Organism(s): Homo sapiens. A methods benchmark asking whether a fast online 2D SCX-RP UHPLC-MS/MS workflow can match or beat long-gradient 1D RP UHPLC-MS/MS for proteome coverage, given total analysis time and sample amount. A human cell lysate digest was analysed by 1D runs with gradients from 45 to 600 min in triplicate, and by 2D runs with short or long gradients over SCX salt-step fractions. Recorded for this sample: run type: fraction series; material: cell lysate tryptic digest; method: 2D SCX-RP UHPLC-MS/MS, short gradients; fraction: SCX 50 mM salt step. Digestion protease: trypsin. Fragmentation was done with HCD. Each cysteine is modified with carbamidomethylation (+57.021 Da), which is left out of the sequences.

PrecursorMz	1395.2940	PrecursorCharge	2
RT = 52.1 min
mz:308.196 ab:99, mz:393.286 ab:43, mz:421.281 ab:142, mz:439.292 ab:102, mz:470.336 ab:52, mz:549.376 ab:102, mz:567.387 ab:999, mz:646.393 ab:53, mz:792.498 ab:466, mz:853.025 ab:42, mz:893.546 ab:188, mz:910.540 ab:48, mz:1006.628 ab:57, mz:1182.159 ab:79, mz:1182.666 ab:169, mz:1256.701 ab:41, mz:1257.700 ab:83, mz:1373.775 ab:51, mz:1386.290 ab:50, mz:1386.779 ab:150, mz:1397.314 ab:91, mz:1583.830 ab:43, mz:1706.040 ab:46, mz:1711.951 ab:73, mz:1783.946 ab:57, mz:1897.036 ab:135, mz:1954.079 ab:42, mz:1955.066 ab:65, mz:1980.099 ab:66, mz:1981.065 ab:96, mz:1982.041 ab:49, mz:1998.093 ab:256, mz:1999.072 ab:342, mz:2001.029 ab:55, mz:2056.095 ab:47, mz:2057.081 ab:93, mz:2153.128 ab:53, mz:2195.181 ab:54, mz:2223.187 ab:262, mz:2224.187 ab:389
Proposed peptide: VLVDSLVEDDRTLQSLLTPQPPLLK
Probability: 90%
Formula: C125H213N31O40
Calculated monoisotopic mass: 2788.5586 Da
Mass error: +5.3 ppm
Matched intensity: 74%
Protein match: Nuclear pore complex protein Nup205 (NUP205, Q92621)
Position in protein: 1524-1548
Species: Homo sapiens
Fragment ions: {"int(PPL)": 308.196, "int(PPLL)": 421.281, "y4": 470.336, "y5": 567.387, "int(PQPPLL)": 646.393, "y7": 792.498, "y15(2+)": 853.025, "y8": 893.546, "y16(2+)": 910.540, "y9": 1006.628, "y21(2+)": 1182.159, "y21(2+) iso1": 1182.666, "b23-18(2+)": 1256.701, "parent-18(2+)": 1386.290, "parent-17(2+)": 1386.779, "b14": 1583.830, "b16": 1783.946, "b17": 1897.036, "b18-17": 1981.065, "b18": 1998.093, "a20": 2195.181, "b20": 2223.187, "b20 iso1": 2224.187}